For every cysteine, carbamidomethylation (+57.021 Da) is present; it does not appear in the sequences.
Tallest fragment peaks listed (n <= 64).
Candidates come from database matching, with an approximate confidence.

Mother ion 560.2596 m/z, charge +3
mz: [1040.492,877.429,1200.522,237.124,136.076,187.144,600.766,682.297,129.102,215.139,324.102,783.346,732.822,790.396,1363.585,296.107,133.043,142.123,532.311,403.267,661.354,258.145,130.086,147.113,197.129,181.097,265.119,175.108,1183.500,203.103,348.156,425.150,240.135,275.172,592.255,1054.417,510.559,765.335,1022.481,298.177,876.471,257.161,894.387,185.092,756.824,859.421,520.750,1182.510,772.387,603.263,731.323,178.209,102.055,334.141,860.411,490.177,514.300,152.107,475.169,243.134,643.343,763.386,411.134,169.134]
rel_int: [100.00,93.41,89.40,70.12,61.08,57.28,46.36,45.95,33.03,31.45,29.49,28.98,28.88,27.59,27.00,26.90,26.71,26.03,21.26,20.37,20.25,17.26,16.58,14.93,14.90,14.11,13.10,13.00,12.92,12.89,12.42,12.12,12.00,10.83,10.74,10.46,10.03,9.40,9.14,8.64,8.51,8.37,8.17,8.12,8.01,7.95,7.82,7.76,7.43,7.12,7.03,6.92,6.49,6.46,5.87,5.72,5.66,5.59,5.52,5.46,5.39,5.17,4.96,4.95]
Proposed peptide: ITTYCYSEEEKQK
Reliability: confident
Modified residues: only the fixed ones | Formula: C72H111N17O27S | Mass error: +0.8 ppm | Matched intensity: 87% | Neutral mass: 1677.757 Da | Residues whose order the peaks leave open: none
Fragment assignments: {"1040.492": "y8", "877.429": "y7", "1200.522": "y9", "237.124": "int. TY-CO", "136.076": "immonium Y", "187.144": "a2", "600.766": "y9++", "682.297": "y10++", "129.102": "y1-H2O", "215.139": "b2", "324.102": "int. YC", "783.346": "y12++", "732.822": "y11++", "790.396": "y6", "1363.585": "y10", "296.107": "int. YC-CO", "133.043": "immonium C(cam)", "532.311": "y4", "403.267": "y3", "661.354": "y5", "258.145": "y2-NH3", "130.086": "y1-NH3", "147.113": "y1", "197.129": "b2-H2O", "265.119": "int. TY", "175.108": "int. TT-CO", "1183.500": "y9-NH3", "203.103": "int. TT", "425.150": "int. TYC", "275.172": "y2", "592.255": "y9-NH3++", "1022.481": "y8-H2O", "298.177": "b3-H2O", "257.161": "y2-H2O", "185.092": "int. TT-H2O", "859.421": "y7-H2O", "520.750": "y8++", "1182.510": "y9-H2O", "772.387": "y6-H2O", "102.055": "immonium E", "860.411": "y7-H2O isotope", "514.300": "y4-H2O", "475.169": "int. SEEE", "643.343": "y5-H2O", "411.134": "int. CYS"}

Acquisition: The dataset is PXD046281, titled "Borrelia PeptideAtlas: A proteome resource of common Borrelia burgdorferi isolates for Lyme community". Biological source: Borreliella burgdorferi. Conditions of this sample: run type: fraction series; strain: B31-5A4; extract: total proteome, high pH reversed-phase fractionation; fraction: fraction 7.